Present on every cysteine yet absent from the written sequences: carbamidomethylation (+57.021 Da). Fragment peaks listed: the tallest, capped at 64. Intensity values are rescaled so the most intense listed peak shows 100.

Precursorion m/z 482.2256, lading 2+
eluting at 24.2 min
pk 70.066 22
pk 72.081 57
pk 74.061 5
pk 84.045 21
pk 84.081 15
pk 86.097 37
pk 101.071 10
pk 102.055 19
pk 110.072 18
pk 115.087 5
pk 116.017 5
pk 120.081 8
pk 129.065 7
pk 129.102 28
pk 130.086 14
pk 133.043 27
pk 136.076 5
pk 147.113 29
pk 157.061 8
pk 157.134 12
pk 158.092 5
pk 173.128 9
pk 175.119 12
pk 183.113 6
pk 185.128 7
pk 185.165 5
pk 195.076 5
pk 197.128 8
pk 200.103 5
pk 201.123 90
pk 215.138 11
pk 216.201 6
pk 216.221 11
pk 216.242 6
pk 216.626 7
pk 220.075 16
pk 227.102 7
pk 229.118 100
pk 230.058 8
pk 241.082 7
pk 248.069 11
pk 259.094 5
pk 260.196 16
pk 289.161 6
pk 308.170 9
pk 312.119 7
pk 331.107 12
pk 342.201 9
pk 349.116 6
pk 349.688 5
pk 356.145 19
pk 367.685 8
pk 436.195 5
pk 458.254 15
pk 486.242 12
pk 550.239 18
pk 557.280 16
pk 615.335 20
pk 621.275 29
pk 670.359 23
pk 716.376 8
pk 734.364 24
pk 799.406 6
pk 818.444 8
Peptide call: CSTPEEIK
ID confidence: near certain
Calculated monoisotopic mass: 962.4379 Da; Intensity explained: 35%; Backbone bonds with an ion: 4 of 7; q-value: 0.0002
Annotation:
pk 70.066 22 immonium P
pk 72.081 57 unassigned
pk 74.061 5 immonium T
pk 84.045 21 immonium E-H2O
pk 84.081 15 immonium K-NH3
pk 86.097 37 immonium L/I
pk 101.071 10 unassigned
pk 102.055 19 immonium E
pk 110.072 18 unassigned
pk 115.087 5 unassigned
pk 116.017 5 unassigned
pk 120.081 8 unassigned
pk 129.065 7 unassigned
pk 129.102 28 y(1)-H2O+
pk 130.086 14 y(1)-NH3+
pk 133.043 27 a(1)+
pk 136.076 5 unassigned
pk 147.113 29 y(1)+
pk 157.061 8 unassigned
pk 157.134 12 unassigned
pk 158.092 5 unassigned
pk 173.128 9 unassigned
pk 175.119 12 unassigned
pk 183.113 6 unassigned
pk 185.128 7 unassigned
pk 185.165 5 unassigned
pk 195.076 5 unassigned
pk 197.128 8 unassigned
pk 200.103 5 unassigned
pk 201.123 90 unassigned
pk 215.138 11 unassigned
pk 216.201 6 unassigned
pk 216.221 11 unassigned
pk 216.242 6 unassigned
pk 216.626 7 unassigned
pk 220.075 16 a(2)+
pk 227.102 7 unassigned
pk 229.118 100 unassigned
pk 230.058 8 b(2)-H2O+
pk 241.082 7 unassigned
pk 248.069 11 b(2)+
pk 259.094 5 unassigned
pk 260.196 16 y(2)+
pk 289.161 6 unassigned
pk 308.170 9 y(5)++
pk 312.119 7 unassigned
pk 331.107 12 b(3)-H2O+
pk 342.201 9 unassigned
pk 349.116 6 b(3)+
pk 349.688 5 y(6)-H2O++
pk 356.145 19 internal PEE
pk 367.685 8 unassigned
pk 436.195 5 unassigned
pk 458.254 15 unassigned
pk 486.242 12 unassigned
pk 550.239 18 unassigned
pk 557.280 16 unassigned
pk 615.335 20 y(5)+
pk 621.275 29 unassigned
pk 670.359 23 unassigned
pk 716.376 8 y(6)+
pk 734.364 24 unassigned
pk 799.406 6 unassigned
pk 818.444 8 unassigned

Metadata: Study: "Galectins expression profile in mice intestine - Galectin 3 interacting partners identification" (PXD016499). Species sampled: Mus musculus. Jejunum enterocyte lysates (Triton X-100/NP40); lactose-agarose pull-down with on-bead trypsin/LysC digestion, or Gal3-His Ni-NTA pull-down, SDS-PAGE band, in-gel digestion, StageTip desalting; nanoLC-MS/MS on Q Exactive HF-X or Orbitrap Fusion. Conditions of this sample: strain: C57BL/6; material: jejunum enterocytes. Proteins were subjected to digestion with trypsin. Fragmentation technique: HCD.